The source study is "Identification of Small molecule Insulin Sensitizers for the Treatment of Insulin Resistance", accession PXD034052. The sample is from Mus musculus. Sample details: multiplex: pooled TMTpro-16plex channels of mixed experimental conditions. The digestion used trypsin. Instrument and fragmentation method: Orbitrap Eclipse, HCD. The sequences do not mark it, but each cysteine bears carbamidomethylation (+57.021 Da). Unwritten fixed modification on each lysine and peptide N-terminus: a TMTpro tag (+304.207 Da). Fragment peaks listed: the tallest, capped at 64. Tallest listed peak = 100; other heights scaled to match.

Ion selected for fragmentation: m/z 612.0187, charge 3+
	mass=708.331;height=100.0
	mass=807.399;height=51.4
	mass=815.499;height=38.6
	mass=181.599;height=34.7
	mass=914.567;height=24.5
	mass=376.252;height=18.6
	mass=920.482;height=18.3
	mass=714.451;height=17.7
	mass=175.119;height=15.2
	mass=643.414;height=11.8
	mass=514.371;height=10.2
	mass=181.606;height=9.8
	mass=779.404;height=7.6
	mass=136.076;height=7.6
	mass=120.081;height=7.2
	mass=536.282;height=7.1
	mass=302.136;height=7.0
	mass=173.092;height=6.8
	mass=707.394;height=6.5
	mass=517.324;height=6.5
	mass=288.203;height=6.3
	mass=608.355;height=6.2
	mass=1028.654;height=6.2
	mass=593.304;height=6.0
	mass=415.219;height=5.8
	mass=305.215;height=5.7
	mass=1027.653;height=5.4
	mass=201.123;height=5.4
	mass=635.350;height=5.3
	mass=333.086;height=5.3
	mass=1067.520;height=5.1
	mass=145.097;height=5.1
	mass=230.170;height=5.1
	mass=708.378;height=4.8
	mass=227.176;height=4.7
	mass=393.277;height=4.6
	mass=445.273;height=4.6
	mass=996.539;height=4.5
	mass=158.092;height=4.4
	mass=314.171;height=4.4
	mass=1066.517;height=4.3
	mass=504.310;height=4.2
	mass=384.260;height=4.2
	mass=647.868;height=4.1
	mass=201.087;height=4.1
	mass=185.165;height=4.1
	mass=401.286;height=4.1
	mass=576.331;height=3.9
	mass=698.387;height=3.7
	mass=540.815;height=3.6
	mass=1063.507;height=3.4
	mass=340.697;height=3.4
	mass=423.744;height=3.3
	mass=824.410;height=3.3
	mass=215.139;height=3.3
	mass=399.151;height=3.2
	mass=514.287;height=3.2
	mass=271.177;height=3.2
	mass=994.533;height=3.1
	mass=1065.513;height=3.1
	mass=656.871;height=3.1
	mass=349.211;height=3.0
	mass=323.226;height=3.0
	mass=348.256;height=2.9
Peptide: ACGDVLVTAELILR
P(correct): 0.99
Other possibilities: nothing close
PTMs: only the fixed ones | Elemental formula: C74[13C]7H141N19[15N]2O24S | Theoretical neutral mass: 1833.0355 Da | Precursor mass error: -0.6 ppm | Measured neutral mass: 1833.034 Da
Peaks accounted for:
	mass=708.331;height=100.0 (b4)
	mass=807.399;height=51.4 (b5)
	mass=815.499;height=38.6 (y7)
	mass=181.599;height=34.7 (n/a)
	mass=914.567;height=24.5 (y8)
	mass=376.252;height=18.6 (b1)
	mass=920.482;height=18.3 (b6)
	mass=714.451;height=17.7 (y6)
	mass=175.119;height=15.2 (y1)
	mass=643.414;height=11.8 (y5)
	mass=514.371;height=10.2 (y4)
	mass=181.606;height=9.8 (n/a)
	mass=779.404;height=7.6 (a5)
	mass=136.076;height=7.6 (n/a)
	mass=120.081;height=7.2 (n/a)
	mass=536.282;height=7.1 (b2)
	mass=302.136;height=7.0 (internal-TAE)
	mass=173.092;height=6.8 (internal-TA)
	mass=707.394;height=6.5 (n/a)
	mass=517.324;height=6.5 (n/a)
	mass=288.203;height=6.3 (y2)
	mass=608.355;height=6.2 (n/a)
	mass=1028.654;height=6.2 (y9 13C)
	mass=593.304;height=6.0 (b3)
	mass=415.219;height=5.8 (internal-TAEL)
	mass=305.215;height=5.7 (intact tag)
	mass=1027.653;height=5.4 (y9)
	mass=201.123;height=5.4 (internal-VT)
	mass=635.350;height=5.3 (n/a)
	mass=333.086;height=5.3 (internal-CGD)
	mass=1067.520;height=5.1 (n/a)
	mass=145.097;height=5.1 (internal-TA-CO)
	mass=230.170;height=5.1 (n/a)
	mass=708.378;height=4.8 (n/a)
	mass=227.176;height=4.7 (internal-LI)
	mass=393.277;height=4.6 (n/a)
	mass=445.273;height=4.6 (n/a)
	mass=996.539;height=4.5 (n/a)
	mass=158.092;height=4.4 (y1-NH3)
	mass=314.171;height=4.4 (internal-AEL)
	mass=1066.517;height=4.3 (n/a)
	mass=504.310;height=4.2 (n/a)
	mass=384.260;height=4.2 (y3-NH3)
	mass=647.868;height=4.1 (n/a)
	mass=201.087;height=4.1 (internal-AE)
	mass=185.165;height=4.1 (n/a)
	mass=401.286;height=4.1 (y3)
	mass=576.331;height=3.9 (n/a)
	mass=698.387;height=3.7 (n/a)
	mass=540.815;height=3.6 (n/a)
	mass=1063.507;height=3.4 (n/a)
	mass=340.697;height=3.4 (n/a)
	mass=423.744;height=3.3 (n/a)
	mass=824.410;height=3.3 (n/a)
	mass=215.139;height=3.3 (n/a)
	mass=399.151;height=3.2 (n/a)
	mass=514.287;height=3.2 (n/a)
	mass=271.177;height=3.2 (y2-NH3)
	mass=994.533;height=3.1 (n/a)
	mass=1065.513;height=3.1 (n/a)
	mass=656.871;height=3.1 (n/a)
	mass=349.211;height=3.0 (n/a)
	mass=323.226;height=3.0 (n/a)
	mass=348.256;height=2.9 (a1)